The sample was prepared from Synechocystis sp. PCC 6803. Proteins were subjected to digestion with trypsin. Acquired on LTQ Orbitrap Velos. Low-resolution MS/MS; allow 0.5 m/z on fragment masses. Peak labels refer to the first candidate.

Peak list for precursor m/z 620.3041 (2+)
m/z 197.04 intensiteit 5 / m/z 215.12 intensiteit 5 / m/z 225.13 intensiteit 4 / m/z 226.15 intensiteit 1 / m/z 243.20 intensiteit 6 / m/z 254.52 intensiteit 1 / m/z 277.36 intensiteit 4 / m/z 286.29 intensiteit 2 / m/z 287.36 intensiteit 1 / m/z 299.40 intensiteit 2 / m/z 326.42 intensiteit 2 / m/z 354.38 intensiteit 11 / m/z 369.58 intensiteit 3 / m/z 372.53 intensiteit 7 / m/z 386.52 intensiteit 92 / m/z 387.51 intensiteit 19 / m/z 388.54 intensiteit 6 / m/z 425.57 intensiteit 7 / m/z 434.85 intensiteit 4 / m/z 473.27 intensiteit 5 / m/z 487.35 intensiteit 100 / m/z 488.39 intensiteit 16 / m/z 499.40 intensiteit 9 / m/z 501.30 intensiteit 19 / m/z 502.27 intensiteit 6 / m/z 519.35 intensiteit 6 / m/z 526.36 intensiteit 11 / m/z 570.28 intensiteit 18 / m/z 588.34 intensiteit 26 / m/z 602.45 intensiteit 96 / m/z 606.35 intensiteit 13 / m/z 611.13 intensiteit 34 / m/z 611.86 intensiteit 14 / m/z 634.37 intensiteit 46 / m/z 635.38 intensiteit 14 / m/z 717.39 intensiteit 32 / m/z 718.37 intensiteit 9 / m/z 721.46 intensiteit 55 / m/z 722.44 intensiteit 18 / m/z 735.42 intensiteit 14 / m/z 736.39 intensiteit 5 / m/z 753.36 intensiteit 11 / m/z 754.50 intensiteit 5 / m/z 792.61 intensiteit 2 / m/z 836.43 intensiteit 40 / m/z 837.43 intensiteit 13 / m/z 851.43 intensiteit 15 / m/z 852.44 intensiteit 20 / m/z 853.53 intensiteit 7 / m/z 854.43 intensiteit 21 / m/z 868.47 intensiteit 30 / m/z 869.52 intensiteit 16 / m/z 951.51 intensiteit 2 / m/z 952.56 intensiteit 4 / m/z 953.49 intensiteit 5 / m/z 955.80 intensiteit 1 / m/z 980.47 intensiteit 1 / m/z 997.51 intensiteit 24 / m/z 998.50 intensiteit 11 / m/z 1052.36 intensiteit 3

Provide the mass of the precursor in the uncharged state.
A neutral mass of 1238.594 Da follows from (m/z − 1.00728) × 2.

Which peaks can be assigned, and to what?
* 487.35 = y4
* 634.37 = y5
* 721.46 = y6
* 868.47 = y7
* 434.85 = y7(2+)
* 997.51 = y8
* 499.40 = y8(2+)
* 243.20 = b2
* 519.35 = b4
* 606.35 = b5
* 753.36 = b6
* 854.43 = b7
* 951.51 = b8
* 851.43 = y7-NH3
* 980.47 = y8-NH3
* 225.13 = b2-H2O
* 501.30 = b4-H2O
* 588.34 = b5-H2O
* 735.42 = b6-H2O
* 836.43 = b7-H2O
* 215.12 = a2
* 611.13 = parent-H2O(2+)
* 488.39 = y4+i
* 635.38 = y5+i
* 722.44 = y6+i
* 754.50 = b6+i
* 837.43 = b7-H2O+i
* 869.52 = y7+i
* 998.50 = y8+i

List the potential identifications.
EIEFSFTPNR [99%]